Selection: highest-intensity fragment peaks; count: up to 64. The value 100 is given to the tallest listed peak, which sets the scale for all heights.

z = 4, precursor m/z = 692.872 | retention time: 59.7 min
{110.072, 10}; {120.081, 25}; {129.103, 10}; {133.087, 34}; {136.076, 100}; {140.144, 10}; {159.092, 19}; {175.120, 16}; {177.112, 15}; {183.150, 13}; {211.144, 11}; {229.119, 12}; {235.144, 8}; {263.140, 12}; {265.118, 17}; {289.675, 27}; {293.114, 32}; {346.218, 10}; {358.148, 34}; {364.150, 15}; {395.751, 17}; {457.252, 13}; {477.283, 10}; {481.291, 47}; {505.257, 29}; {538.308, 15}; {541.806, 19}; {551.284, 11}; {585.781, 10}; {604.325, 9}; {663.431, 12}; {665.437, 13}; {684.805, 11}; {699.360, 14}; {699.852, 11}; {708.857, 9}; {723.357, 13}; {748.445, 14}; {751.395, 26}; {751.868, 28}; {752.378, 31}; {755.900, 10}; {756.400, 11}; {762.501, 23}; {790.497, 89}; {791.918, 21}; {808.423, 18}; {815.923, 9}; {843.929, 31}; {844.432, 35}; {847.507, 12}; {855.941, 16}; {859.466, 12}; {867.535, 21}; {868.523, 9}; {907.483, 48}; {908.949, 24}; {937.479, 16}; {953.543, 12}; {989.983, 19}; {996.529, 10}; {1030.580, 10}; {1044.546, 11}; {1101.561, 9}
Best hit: RPAGVPLVYEALSWQH(cam)GVFVGAAMR (confidence 0.75)
Fragment annotation:
mz,ion
110.072,imm. H
120.081,imm. F
136.076,imm. Y
159.092,imm. W
175.120,y(1)
183.150,internal PL-CO
211.144,internal PL
235.144,internal VY-CO
263.140,internal VY
265.118,internal YE-CO
289.675,b(6)²⁺
293.114,internal YE
346.218,b(7)²⁺
364.150,internal YEA
395.751,b(8)²⁺
477.283,b(9)²⁺
481.291,b(5)
505.257,y(5)
541.806,b(10)²⁺
551.284,y(10)²⁺
604.325,y(6)
699.852,y(12)-NH3²⁺
751.395,y(7)
751.868,y(13)²⁺
762.501,a(8)
790.497,b(8)
808.423,y(14)²⁺
843.929,y(15)²⁺
844.432,y(15)²⁺ iso1
907.483,y(9)
953.543,b(9)
989.983,y(17)²⁺
1101.561,y(10)

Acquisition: This sample is of Homo sapiens origin. Proteins were cut into peptides with trypsin. MS/MS on Q Exactive, fragmentation by HCD.